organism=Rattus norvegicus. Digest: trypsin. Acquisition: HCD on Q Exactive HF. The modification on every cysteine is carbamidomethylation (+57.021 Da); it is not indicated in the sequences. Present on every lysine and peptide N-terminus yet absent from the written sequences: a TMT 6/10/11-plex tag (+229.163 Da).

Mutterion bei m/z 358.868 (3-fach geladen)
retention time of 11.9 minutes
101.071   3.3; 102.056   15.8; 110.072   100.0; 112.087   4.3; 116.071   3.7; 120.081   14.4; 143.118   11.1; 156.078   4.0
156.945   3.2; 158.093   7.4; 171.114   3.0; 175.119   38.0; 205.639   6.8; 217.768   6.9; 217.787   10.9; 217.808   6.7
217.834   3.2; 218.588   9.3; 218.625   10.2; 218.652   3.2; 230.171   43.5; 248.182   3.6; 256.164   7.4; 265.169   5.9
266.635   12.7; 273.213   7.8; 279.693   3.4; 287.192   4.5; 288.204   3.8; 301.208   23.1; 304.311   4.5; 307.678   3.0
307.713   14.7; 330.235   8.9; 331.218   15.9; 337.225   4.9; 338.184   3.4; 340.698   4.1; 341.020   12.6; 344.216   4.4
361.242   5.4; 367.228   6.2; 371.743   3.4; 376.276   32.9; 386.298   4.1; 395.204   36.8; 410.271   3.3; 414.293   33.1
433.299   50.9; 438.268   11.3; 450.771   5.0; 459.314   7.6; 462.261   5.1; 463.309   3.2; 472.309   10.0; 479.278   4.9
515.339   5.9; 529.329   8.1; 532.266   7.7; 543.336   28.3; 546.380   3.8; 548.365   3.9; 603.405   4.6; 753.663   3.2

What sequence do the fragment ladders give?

The 3+ precursor ion, m/z 358.868, has neutral mass 1073.582 Da.

From a start of water plus a proton (19.018), the y ions read from the C-terminal end:
y1 175.119: +156.101 = R
y2 338.184: +163.065 = Y
y3 395.204: +57.020 = G
y4 532.266: +137.062 = H
Intact peptide (MH+) less the final y ion: 542.32 = a stretch that the mass alone does not identify

Reading the b ions from the N-terminus, with a proton (1.007) as the start:
b1 301.208: +300.201 = A with the terminal +229.16
b2 414.293: +113.085 = L/I
b3 543.336: +129.043 = E

So the match is ALEHGYR, and its mass works out to 1073.582 Da. These steps cannot tell L from I.

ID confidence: 99%
Ions assigned: {"175.119": "y1", "338.184": "y2", "395.204": "y3", "532.266": "y4", "266.635": "y4^2", "301.208": "b1", "414.293": "b2", "543.336": "b3", "340.698": "b4^2", "158.093": "y1-NH3", "273.213": "a1", "386.298": "a2", "515.339": "a3", "102.056": "E immonium", "110.072": "H immonium", "112.087": "R-NH3 immonium", "230.171": "cleaved tag"}